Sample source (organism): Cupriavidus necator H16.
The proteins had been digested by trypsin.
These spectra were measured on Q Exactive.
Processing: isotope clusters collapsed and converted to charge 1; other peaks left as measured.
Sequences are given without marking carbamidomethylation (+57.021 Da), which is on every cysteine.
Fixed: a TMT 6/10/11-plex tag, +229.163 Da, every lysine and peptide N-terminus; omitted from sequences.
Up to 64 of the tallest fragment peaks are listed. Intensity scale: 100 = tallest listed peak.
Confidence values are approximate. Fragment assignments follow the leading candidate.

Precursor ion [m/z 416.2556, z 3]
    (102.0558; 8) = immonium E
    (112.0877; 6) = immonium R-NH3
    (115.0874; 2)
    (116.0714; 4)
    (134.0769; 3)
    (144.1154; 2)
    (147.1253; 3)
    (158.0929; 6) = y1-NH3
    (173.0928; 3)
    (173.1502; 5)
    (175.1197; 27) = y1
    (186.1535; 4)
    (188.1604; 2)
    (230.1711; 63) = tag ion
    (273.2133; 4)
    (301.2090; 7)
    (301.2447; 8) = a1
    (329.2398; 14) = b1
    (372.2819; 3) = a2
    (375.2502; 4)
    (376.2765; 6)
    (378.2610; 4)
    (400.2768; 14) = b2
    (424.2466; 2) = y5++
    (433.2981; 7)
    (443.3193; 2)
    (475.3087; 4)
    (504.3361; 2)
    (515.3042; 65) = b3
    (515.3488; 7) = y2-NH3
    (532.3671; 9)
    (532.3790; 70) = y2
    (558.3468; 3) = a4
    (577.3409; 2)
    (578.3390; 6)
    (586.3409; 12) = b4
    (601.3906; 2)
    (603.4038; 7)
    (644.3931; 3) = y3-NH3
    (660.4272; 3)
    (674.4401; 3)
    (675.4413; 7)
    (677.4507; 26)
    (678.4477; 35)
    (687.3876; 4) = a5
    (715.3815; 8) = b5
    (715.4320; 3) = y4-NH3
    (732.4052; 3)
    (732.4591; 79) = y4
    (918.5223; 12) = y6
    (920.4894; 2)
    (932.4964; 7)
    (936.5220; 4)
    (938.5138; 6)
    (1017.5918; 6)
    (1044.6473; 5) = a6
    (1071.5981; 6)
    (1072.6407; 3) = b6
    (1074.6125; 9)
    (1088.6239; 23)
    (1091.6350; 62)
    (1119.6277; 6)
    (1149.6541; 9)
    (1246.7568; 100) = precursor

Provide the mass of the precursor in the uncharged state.
That works out to 1245.745 Da: (m/z − 1.00728) × 3.

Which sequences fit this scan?
VADAEKR, probability 0.99

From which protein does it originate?
ATP synthase subunit b (atpF, Q0K5M3), residues 76 to 82; the same sequence is also encoded elsewhere (other genes: 1).

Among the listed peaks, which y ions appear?
y1, y2, y4, y5 and y6.

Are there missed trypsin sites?
1, C-terminal to K6.